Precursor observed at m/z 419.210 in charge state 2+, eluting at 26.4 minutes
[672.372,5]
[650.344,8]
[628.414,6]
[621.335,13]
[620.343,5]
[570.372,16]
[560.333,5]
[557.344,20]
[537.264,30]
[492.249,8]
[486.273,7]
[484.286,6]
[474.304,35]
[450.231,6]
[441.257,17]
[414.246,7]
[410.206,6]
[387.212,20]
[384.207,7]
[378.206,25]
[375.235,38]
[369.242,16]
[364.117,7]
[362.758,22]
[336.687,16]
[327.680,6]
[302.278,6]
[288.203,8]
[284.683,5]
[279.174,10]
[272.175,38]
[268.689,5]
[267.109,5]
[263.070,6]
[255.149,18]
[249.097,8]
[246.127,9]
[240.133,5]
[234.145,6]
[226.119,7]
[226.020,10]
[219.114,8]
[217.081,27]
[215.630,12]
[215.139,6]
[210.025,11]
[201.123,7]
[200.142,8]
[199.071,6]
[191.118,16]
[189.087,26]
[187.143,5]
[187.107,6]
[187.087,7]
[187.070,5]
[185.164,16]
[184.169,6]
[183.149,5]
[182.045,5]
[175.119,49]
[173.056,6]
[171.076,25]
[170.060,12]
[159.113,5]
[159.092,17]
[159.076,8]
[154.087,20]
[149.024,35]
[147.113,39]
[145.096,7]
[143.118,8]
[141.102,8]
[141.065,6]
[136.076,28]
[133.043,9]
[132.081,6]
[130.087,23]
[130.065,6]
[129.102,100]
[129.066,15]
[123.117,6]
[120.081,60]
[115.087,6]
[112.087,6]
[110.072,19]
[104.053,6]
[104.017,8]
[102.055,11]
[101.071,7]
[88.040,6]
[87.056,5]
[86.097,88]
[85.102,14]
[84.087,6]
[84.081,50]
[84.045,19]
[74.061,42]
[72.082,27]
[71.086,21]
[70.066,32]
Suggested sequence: TDM(+15.99)VSIR (98%)
Cleavages seen: 5 of 6 | Measured neutral mass: 836.405 Da
Ion assignments: 72.082: imm(V) | 74.061: a1 | 86.097: imm(L/I) | 88.040: imm(D) | 104.053: imm(M) | 112.087: imm(R-17) | 175.119: y1 | 189.087: a2 | 199.071: b2-18 | 217.081: b2 | 288.203: y2 | 364.117: b3 | 375.235: y3 | 387.212: parent-64^2 | 410.206: parent-18^2 | 474.304: y4 | 557.344: y5-64 | 621.335: y5

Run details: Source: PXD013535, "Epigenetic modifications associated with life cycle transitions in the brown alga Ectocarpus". Origin (species): Ectocarpus siliculosus. The digest was prepared with trypsin. Mass spectrometer: Q Exactive HF-X. Fragmentation method: HCD.